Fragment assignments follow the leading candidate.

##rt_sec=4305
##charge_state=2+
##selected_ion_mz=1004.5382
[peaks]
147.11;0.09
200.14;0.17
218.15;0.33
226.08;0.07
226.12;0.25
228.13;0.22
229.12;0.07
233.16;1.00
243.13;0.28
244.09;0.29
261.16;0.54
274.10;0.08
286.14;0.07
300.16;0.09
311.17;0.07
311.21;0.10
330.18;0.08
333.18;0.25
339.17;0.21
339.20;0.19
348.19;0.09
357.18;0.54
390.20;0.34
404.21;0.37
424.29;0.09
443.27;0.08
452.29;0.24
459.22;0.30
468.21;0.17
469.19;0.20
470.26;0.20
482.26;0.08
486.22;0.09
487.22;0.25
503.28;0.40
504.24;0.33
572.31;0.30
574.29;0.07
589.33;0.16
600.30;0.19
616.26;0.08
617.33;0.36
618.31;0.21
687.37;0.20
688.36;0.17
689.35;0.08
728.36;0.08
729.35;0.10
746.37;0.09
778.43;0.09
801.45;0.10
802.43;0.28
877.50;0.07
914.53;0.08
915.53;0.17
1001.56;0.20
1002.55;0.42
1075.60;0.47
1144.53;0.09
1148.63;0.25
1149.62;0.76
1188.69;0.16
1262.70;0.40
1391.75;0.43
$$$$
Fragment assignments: 147.11 is y1, 218.15 is y2, 333.18 is y3, 404.21 is y4, 503.28 is y5, 618.31 is y6, 689.35 is y7, 802.43 is y8, 1002.55 is y10, 1149.62 is y11, 1262.70 is y12, 1391.75 is y13, 261.16 is b2, 390.20 is b3, 504.24 is b4, 617.33 is b5, 746.37 is b6, 200.14 is y2-H2O, 687.37 is y13-H2O(2+), 487.22 is b4-NH3, 600.30 is b5-NH3, 728.36 is b6-H2O, 729.35 is b6-NH3, 233.16 is a2, 589.33 is a5, 226.08 is internal-EN-H2O, 228.13 is internal-NL, 243.13 is internal-IE, 244.09 is internal-EN, 286.14 is internal-AN[+0.9840]V, 300.16 is internal-LAN[+0.9840], 330.18 is internal-IFS-H2O, 339.17 is internal-IEN-H2O, 348.19 is internal-IFS, 357.18 is internal-IEN, 470.26 is internal-IENL, 486.22 is internal-ENLE
Peptide call: FIENLEIFSLLAN[+0.9840]VADAK, 98%
Molecular formula: C93H146N20O29; Mass error: +2.7 ppm; Matched intensity: 70%; Bond coverage: 15 of 17; Source protein: O-acetylhomoserine/O-acetylserine sulfhydrylase (Cthe_1842, A3DGI4); Position in protein: 358-375; Measured neutral mass: 2007.062 Da

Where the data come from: Sample conditions: organism: SEM1b microbial consortium (Ruminiclostridium thermocellum, Coprothermobacter proteolyticus, Methanothermobacter thermautotrophicus and others); material: cells from culture; medium: spruce cellulose medium; time: 13 h. Cleavage enzyme: trypsin. Note that the data were acquired on Q Exactive with HCD fragmentation.